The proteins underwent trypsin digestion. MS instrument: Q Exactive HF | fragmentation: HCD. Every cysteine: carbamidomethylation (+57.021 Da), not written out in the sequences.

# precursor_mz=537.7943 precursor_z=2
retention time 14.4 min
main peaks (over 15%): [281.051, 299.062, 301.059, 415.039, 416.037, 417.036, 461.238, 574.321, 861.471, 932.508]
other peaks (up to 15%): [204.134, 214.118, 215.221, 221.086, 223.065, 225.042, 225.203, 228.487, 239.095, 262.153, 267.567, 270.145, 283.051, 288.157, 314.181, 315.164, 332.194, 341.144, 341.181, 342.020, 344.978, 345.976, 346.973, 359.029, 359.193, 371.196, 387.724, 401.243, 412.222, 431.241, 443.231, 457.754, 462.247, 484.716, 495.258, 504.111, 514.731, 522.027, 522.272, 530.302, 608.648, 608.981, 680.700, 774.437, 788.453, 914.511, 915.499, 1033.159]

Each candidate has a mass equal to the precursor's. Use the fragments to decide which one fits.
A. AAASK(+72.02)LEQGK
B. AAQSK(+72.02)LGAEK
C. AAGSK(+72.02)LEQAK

A - AAASK(+72.02)LEQGK. Matches (b and y ions) = 10 for A, 1 for B and 2 for C.

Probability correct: 0.90
Fragment matches: 204.13: y2, 214.12: b3, 314.18: y3-H2O, 315.16: y3-NH3, 332.19: y3, 341.18: ASK(+72.02)-H2O internal, 359.19: ASK(+72.02) internal, 371.20: LEQ internal, 387.72: y6^2, 401.24: SK(+72.02)L internal, 431.24: y7^2, 443.23: y4-H2O, 457.75: y8-H2O^2, 461.24: y4, 574.32: y5, 774.44: y6, 861.47: y7, 932.51: y8